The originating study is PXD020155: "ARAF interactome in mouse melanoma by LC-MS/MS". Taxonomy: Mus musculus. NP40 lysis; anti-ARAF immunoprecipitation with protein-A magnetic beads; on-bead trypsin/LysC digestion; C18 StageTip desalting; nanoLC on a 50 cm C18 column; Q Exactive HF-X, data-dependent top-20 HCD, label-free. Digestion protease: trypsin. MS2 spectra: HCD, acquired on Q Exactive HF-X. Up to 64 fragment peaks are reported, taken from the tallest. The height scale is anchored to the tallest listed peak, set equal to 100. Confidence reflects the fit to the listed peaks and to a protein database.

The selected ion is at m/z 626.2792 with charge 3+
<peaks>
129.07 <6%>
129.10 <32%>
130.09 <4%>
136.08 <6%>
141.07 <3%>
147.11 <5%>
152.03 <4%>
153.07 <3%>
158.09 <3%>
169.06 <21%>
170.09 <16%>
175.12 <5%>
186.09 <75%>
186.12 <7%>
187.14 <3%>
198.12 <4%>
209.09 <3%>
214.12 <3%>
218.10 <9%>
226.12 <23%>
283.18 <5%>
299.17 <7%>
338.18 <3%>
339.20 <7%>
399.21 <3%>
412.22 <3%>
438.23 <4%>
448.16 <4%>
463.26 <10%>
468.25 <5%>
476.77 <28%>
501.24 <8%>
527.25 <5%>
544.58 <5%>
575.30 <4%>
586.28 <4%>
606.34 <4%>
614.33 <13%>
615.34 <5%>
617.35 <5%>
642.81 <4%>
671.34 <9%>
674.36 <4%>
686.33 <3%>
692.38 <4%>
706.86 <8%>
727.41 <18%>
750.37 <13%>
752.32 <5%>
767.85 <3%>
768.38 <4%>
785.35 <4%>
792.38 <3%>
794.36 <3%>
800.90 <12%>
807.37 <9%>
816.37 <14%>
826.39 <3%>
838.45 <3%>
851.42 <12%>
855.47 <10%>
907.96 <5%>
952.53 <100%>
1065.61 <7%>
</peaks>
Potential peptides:
* NMPWNVDTLSKDGFSK and a calcium ion in place of two protons (+37.947 Da), position not fixed by the fragments, about even, 40%
Measured neutral mass: 1875.816 Da
Interpreted peaks: 129.10: y1-H2O, 816.37: y14++, 750.37: y7-H2O, 218.10: a2, 807.37: y14-H2O++, 544.58: y14+++, 147.11: y1, 768.38: y7, 438.23: y4, 130.09: y1-NH3, 767.85: y13++